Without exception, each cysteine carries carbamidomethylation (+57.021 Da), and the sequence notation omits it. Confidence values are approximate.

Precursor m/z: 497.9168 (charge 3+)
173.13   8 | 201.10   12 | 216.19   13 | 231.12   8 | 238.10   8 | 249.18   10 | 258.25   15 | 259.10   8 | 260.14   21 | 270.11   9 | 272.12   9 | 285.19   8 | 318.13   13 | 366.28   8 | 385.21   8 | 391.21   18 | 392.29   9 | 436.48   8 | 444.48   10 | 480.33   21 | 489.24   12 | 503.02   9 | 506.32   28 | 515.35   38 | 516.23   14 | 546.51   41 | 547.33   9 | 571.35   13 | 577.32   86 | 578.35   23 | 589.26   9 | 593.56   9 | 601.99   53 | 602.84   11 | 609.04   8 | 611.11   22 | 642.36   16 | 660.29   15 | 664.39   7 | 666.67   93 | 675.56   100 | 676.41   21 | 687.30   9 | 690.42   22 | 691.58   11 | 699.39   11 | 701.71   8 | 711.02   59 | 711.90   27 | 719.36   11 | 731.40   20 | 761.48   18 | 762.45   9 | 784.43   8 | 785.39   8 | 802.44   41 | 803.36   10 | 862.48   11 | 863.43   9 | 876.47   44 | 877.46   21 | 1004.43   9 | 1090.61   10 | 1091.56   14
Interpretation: AAEESKDAIADMIK
Match probability: 0.99
Mods: none | Molecular formula: C62H106N16O24S | Intensity explained: 58% | Observed mass: 1490.729 Da
Ion assignments:
173.13   8 n/a | 201.10   12 n/a | 216.19   13 n/a | 231.12   8 n/a | 238.10   8 n/a | 249.18   10 n/a | 258.25   15 n/a | 259.10   8 n/a | 260.14   21 y2+ | 270.11   9 n/a | 272.12   9 b3+ | 285.19   8 n/a | 318.13   13 n/a | 366.28   8 b7++ | 385.21   8 n/a | 391.21   18 y3+ | 392.29   9 n/a | 436.48   8 n/a | 444.48   10 n/a | 480.33   21 n/a | 489.24   12 y4-NH3+ | 503.02   9 y9++ | 506.32   28 y4+ | 515.35   38 n/a | 516.23   14 n/a | 546.51   41 y10++ | 547.33   9 n/a | 571.35   13 n/a | 577.32   86 y5+ | 578.35   23 y5+ 13C | 589.26   9 n/a | 593.56   9 n/a | 601.99   53 y11-H2O++ | 602.84   11 n/a | 609.04   8 n/a | 611.11   22 y11++ | 642.36   16 n/a | 660.29   15 n/a | 664.39   7 b13-H2O++ | 666.67   93 n/a | 675.56   100 y12++ | 676.41   21 n/a | 687.30   9 n/a | 690.42   22 y6+ | 691.58   11 y6+ 13C | 699.39   11 n/a | 701.71   8 y13-H2O++ | 711.02   59 y13++ | 711.90   27 n/a | 719.36   11 n/a | 731.40   20 b7+ | 761.48   18 y7+ | 762.45   9 y7+ 13C | 784.43   8 b8-H2O+ | 785.39   8 b8-NH3+ | 802.44   41 b8+ | 803.36   10 b8+ 13C | 862.48   11 n/a | 863.43   9 n/a | 876.47   44 y8+ | 877.46   21 y8+ 13C | 1004.43   9 n/a | 1090.61   10 n/a | 1091.56   14 y10+

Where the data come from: Experimental condition: organism: enrichment culture (Acetobacterium wieringae and Comamonas sp.); material: cells; medium: H2/bicarbonate minimal medium; treatment: isoprene; time: 10 days. The enzyme used for digestion was trypsin. Fragmentation was carried out by HCD, with Orbitrap Fusion Lumos as the instrument. Expect fragment mass errors of up to 0.5 m/z.